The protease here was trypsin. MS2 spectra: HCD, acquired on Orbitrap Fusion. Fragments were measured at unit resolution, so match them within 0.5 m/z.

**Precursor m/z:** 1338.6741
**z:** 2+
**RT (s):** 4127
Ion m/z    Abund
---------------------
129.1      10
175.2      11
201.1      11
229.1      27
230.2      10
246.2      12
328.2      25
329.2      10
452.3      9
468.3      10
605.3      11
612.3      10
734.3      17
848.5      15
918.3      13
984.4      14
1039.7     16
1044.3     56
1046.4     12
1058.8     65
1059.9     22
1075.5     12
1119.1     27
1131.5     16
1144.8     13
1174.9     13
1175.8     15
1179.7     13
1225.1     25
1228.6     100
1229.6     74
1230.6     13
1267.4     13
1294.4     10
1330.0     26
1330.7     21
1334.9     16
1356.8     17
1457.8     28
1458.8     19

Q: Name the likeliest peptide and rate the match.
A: VEVLSAGADDYVTKPFHIEEVMAR (prob. 99%)

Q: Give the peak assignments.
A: 175.2 = y1+; 201.1 = a2+; 229.1 = b2+; 246.2 = y2+; 328.2 = b3+; 605.3 = y5+; 734.3 = y6+; 918.3 = y15++; 984.4 = y8+; 1039.7 = y18++; 1075.5 = y19++; 1131.5 = y9+; 1225.1 = y22++; 1228.6 = y10+; 1229.6 = y10+ isotope; 1356.8 = y11+; 1457.8 = y12+; 1458.8 = y12+ isotope

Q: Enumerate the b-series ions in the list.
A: b2 and b3.